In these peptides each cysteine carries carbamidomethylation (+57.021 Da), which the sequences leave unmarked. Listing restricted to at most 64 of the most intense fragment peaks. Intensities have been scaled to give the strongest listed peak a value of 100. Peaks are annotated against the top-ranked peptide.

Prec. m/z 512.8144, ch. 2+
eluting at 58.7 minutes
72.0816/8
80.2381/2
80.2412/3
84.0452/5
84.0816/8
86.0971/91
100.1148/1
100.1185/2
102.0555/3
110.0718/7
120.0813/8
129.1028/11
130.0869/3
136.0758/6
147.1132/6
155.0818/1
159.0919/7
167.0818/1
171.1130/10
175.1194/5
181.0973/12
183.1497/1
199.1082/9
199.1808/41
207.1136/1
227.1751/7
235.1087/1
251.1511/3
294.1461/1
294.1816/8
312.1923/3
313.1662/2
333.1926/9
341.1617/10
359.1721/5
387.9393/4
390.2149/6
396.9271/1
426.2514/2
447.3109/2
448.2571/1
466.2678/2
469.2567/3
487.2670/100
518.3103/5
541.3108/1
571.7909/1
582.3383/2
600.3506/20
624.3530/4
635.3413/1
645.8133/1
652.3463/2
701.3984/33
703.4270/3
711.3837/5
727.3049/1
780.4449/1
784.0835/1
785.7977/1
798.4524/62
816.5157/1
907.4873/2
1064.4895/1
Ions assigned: 147.1132: y1 +K, 333.1926: y2 +W, 390.2149: y3 +G, 487.2670: y4 +P, 600.3506: y5 +L, 701.3984: y6 +T, 798.4524: y7 +P, 227.1751: b2 +LI, 129.1028: y1-H2O, 130.0869: y1-NH3, 469.2567: y4-H2O, 780.4449: y7-H2O, 199.1808: a2, 155.0818: int. PG, 171.1130: int. PT-CO, 181.0973: int. PT-H2O, 199.1082: int. PT, 294.1816: int. IPT-H2O, 312.1923: int. IPT, 341.1617: int. PGW, 466.2678: int. PTLPG, 652.3463: int. PTLPGW, 84.0816: imm. K-NH3, 86.0971: imm. L/I, 159.0919: imm. W
Proposed peptide: LIPTLPGWK (prob. 70%); else LIPTIPGWK (prob. 25%)
Precursor neutral mass: 1023.614 Da

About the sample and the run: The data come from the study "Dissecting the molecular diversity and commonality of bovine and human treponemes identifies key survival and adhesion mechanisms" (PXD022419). The digesting enzyme was trypsin. Measurements were performed with Q Exactive as the instrument.